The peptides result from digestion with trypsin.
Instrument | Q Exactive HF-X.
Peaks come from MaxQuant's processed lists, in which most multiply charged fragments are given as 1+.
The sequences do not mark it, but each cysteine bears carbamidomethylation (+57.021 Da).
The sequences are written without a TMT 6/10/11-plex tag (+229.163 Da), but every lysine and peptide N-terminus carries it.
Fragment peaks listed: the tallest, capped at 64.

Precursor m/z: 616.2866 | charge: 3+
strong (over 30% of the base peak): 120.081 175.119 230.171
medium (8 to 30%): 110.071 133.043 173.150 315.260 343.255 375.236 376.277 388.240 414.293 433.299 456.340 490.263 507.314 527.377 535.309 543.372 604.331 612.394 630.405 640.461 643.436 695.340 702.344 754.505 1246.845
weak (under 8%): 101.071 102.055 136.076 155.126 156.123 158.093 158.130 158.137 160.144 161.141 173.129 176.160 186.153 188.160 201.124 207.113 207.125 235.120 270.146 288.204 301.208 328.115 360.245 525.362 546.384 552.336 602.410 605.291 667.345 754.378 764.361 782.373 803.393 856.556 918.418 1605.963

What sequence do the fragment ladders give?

The precursor, m/z 616.2866 with charge state 3+, has neutral mass 1845.838 Da.

Series: y; read from: C-terminus; start: water plus a proton (19.018):
y1 175.119: +156.101 = R
y2 288.204: +113.085 = L/I
y3 375.236: +87.032 = S
y4 490.263: +115.027 = D
y5 605.291: +115.028 = D
y6 702.344: +97.053 = P
y7 803.393: +101.049 = T
y8 918.418: +115.025 = D
Remaining mass between the last y ion and MH+: 928.43 = an unresolved gap

b ladder (N-terminus first), start = proton (1.007):
b2 388.240: +387.233 = a gap that may be A + S, or G + T, after taking off the terminal +229.16 (this step gives no order)
b3 535.309: +147.069 = F
b4 695.340: +160.031 = C(+57.02)
b5 782.373: +87.033 = S

Joining the ladders at b 782.373 and y 918.418: 147.06 = F

These steps get as far as [387.233]FCSFDTPDDSLR, leaving the gaps open. L is written for L/I.

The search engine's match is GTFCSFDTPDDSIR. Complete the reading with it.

Gap 387.233 -> (+229.16)-GT (387.232)
Whole peptide: calculated 1845.841 Da, measured 1845.838.

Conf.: confident, 99%
Peak labels: 120.081 Imm-F, 133.043 Imm-C(cam), 158.093 y1-NH3, 175.119 y1, 230.171 whole tag, 288.204 y2, 328.115 PDD internal, 360.245 a2, 375.236 y3, 388.240 b2, 490.263 y4, 507.314 a3, 535.309 b3, 605.291 y5, 667.345 a4, 695.340 b4, 702.344 y6, 754.378 a5, 764.361 b5-H2O, 782.373 b5, 803.393 y7, 918.418 y8